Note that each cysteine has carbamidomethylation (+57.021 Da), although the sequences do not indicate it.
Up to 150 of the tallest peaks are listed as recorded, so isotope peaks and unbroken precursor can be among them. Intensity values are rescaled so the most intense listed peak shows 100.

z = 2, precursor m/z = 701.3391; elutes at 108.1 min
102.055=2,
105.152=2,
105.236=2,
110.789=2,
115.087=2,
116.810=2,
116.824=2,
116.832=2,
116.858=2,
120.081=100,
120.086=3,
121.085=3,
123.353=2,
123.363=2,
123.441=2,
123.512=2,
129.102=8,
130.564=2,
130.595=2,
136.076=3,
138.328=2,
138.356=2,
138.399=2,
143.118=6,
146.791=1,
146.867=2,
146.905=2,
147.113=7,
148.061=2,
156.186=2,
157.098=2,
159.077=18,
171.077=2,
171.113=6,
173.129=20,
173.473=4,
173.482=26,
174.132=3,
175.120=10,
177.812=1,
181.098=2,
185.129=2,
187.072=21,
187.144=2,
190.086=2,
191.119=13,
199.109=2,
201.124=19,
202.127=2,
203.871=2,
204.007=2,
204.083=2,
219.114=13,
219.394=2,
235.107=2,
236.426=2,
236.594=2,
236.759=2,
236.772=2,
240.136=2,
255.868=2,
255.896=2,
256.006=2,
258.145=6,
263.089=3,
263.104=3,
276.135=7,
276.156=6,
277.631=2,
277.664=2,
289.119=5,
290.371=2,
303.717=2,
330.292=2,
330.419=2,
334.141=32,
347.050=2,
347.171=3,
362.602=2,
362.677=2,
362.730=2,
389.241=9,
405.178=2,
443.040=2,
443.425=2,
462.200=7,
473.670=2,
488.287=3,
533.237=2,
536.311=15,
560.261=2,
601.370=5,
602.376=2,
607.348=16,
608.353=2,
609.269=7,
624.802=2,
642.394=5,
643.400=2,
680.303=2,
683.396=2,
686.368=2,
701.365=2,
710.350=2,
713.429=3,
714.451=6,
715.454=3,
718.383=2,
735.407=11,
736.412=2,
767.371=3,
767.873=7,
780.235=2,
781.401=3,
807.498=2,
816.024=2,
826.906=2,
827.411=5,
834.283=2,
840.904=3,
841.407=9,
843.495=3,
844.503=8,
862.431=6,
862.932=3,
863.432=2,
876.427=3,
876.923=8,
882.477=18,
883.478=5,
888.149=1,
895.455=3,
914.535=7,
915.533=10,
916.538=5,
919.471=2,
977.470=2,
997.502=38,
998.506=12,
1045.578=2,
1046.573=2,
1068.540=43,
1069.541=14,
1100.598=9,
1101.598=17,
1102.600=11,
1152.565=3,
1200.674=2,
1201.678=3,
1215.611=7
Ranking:
- DAFADFQAFLEK (confident, 99%)
Monoisotopic mass: 1400.6612 Da
Share of listed intensity explained: 52%
Bonds covered: 10 of 11
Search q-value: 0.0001
Species: Nitratidesulfovibrio vulgaris
Precursor neutral mass: 1400.664 Da
Order not fixed by the main ion series: D1-A2
Annotation:
147.113 → y1
276.156 → y2
389.241 → y3
536.311 → y4
607.348 → y5
735.407 → y6
882.477 → y7
997.502 → y8
1068.540 → y9
1215.611 → y10
187.072 → b2
334.141 → b3
405.178 → b4
129.102 → y1-H2O
258.145 → y2-H2O
718.383 → y6-NH3
159.077 → a2
191.119 → int(AF-CO)
219.114 → int(AF)
235.107 → int(DF-CO)
263.104 → int(DF)
276.135 → int(FQ)
347.171 → int(FQA)
462.200 → int(ADFQ)
102.055 → immonium E
120.081 → immonium F
121.085 → immonium F isotope
608.353 → y5 isotope
736.412 → y6 isotope
883.478 → y7 isotope
998.506 → y8 isotope
1069.541 → y9 isotope

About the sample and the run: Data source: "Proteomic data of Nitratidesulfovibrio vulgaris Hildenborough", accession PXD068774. The specimen is from Nitratidesulfovibrio vulgaris str. Hildenborough. Sample details: strain: Hildenborough DSM 644; material: whole cell pellet; treatment: no sulfamethoxazole; dose: 0 µM; medium: hydrogen, acetate, sulfate; time: day 31, late stationary phase; extract: tryptic digest of crude extract. The protein sample was treated with trypsin for digestion. Instrument: Orbitrap Fusion; fragmentation: HCD.